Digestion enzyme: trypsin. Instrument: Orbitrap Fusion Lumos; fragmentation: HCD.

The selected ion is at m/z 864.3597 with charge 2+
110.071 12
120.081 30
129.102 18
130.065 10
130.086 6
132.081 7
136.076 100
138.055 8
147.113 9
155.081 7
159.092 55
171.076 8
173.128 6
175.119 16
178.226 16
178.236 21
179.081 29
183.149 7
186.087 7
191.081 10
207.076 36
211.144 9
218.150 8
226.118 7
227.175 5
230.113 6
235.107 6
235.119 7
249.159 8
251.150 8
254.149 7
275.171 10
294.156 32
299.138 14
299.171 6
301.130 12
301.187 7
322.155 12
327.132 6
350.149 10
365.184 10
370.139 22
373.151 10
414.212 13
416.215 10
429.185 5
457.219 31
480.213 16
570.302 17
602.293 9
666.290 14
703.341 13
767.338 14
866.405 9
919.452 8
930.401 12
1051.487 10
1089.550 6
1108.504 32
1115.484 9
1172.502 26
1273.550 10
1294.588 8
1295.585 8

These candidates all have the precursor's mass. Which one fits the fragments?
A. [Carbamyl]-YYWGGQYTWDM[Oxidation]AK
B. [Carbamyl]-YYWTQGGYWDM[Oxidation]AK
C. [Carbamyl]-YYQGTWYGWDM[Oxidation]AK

Result: A, [Carbamyl]-YYWGGQYTWDM[Oxidation]AK. Tally of matched b and y ions: 11 for A, 8 for B and 7 for C.

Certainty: fairly confident, 90%
Peak assignments: y1-H2O+ at 129.102; y1-NH3+ at 130.086; imm(Y) at 136.076; y1+ at 147.113; imm(W) at 159.092; a1+ at 179.081; b1+ at 207.076; y2+ at 218.150; WGG internal at 301.130; y3-CH4SO+ at 301.187; y3+ at 365.184; b2+ at 370.139; y4-CH4SO+ at 416.215; WGGQ internal at 429.185; y4+ at 480.213; y5-CH4SO+ at 602.293; y5+ at 666.290; y6-CH4SO+ at 703.341; y6+ at 767.338; y7-CH4SO+ at 866.405; y7+ at 930.401; y9-CH4SO+ at 1051.487; y10-CH4SO+ at 1108.504; y9+ at 1115.484; y10+ at 1172.502; y11-CH4SO+ at 1294.588; y11-CH4SO+ 13C at 1295.585